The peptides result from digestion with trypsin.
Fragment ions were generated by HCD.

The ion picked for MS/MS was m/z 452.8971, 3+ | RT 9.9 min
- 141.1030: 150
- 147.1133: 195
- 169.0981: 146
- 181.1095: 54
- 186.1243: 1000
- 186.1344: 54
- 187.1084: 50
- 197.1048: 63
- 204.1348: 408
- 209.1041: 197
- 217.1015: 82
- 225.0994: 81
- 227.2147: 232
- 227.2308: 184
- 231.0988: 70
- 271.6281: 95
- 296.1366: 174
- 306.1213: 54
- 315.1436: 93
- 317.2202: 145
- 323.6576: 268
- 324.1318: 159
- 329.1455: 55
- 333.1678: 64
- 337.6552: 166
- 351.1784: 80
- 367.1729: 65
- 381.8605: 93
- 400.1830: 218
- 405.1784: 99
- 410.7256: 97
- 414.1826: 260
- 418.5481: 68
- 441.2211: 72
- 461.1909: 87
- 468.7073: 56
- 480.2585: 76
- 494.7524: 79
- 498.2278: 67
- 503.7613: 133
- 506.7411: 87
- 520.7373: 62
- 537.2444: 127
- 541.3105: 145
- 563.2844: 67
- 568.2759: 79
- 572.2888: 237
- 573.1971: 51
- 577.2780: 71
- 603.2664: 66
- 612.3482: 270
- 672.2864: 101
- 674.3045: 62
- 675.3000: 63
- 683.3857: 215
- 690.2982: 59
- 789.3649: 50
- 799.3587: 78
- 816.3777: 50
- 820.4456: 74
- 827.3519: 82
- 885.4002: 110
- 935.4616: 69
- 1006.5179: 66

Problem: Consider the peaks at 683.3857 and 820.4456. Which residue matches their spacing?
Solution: Gap 137.0599: histidine (H), residue mass 137.0589.

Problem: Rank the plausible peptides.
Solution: NVHADHAASHIGK 99%

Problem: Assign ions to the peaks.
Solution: a2 at 186.1243 | y2 at 204.1348 | y6 at 612.3482 | y11++ at 572.2888 | b8-NH3++ at 400.1830 | y7 at 683.3857 | internal HA at 209.1041 | y1 at 147.1133 | internal ASH at 296.1366 | b6++ at 337.6552 | internal HAD at 324.1318 | y5 at 541.3105 | y3 at 317.2202 | y10++ at 503.7613 | b5 at 537.2444 | b9-H2O at 885.4002 | y8++ at 410.7256 | y11+++ at 381.8605 | internal HADH at 461.1909 | internal SH at 225.0994 | b3 at 351.1784 | y10-H2O++ at 494.7524 | b11-H2O++ at 568.2759 | b8-NH3 at 799.3587 | y8 at 820.4456 | b11++ at 577.2780 | y11-H2O++ at 563.2844 | y10 at 1006.5179 | internal HAAS at 367.1729 | b3-H2O at 333.1678 | internal SH-CO at 197.1048 | b6 at 674.3045 | b10++ at 520.7373 | b6-NH3++ at 329.1455 | internal HA-CO at 181.1095 | b8 at 816.3777 | y2-NH3 at 187.1084